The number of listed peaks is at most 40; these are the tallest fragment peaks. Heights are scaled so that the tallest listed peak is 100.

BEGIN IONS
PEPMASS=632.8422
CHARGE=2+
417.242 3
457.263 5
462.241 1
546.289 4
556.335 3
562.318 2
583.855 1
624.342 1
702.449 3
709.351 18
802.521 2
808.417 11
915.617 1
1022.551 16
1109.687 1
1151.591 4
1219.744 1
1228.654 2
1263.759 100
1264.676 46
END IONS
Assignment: LEK[hydroxyisobutyryl]VYEELR
Match probability: 90%
Could also be: none
Calculated monoisotopic mass: 1263.6711 Da
Explained intensity: 49%
Source protein: ATP-binding cassette sub-family F member 1 (Abcf1, Q6P542)
Protein positions: 404-412
Species: Mus musculus
Residues the ladder does not order: E7-R9
Fragment ions:
y3 417.242
b3 457.263
y4 546.289
b4 556.335
y5 709.351
y6 808.417
y7 1022.551
y8 1151.591
parent 1264.676

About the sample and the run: Sample from Mus musculus. Sample conditions: material: kidney. Proteolysis was carried out with trypsin. What were the spectra measured on? timsTOF Pro. Multiply charged fragments may be listed at their singly charged m/z, since the data were charge-deconvoluted.